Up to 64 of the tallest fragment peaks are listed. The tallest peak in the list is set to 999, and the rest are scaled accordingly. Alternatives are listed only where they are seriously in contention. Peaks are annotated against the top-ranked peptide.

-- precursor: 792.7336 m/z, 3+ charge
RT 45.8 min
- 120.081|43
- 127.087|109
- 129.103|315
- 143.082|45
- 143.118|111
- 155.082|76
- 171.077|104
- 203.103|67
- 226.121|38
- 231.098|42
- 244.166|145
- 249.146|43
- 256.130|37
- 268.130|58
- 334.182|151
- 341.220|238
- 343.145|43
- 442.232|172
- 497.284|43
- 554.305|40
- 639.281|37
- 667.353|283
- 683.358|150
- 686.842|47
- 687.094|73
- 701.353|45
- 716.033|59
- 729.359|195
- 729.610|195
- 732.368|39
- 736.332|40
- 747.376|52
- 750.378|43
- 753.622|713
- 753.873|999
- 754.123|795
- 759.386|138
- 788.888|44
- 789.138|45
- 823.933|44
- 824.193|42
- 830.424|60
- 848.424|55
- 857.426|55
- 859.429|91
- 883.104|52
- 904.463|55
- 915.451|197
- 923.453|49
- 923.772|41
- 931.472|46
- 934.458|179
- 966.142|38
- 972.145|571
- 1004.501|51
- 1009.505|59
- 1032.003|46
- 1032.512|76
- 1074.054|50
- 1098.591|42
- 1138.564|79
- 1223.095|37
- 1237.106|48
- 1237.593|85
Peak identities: y1-H2O+ 129.103 | y3+ 341.220 | y6+ 683.358 | y2+ 244.166 | a2+ 203.103 | y7+ 830.424 | y18++ 1009.505 | y19+++ 716.033 | y8+ 931.472 | imm(F) 120.081 | b2+ 231.098
Peptide: TEKGESLTVKEDQTFPMNPPK
Match probability: 90%
Other contenders: none close
Elemental formula: C103H166N26O36S; Monoisotopic mass: 2375.1679 Da; Precursor error: +4.7 ppm; Intensity explained: 15%; Bond coverage: 7 of 20; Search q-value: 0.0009; Taxon: Pogona vitticeps; Observed mass: 2375.179 Da; Stretches of unproven order: T1-E2, G4-Q13, P16-N18, P20-K21

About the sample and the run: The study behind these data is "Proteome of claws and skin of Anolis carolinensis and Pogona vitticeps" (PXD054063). Species in the dataset: Anolis carolinensis and Pogona vitticeps. Conditions of this sample: material: back skin. The proteins underwent trypsin digestion. Measured on Orbitrap Exploris 480 (HCD).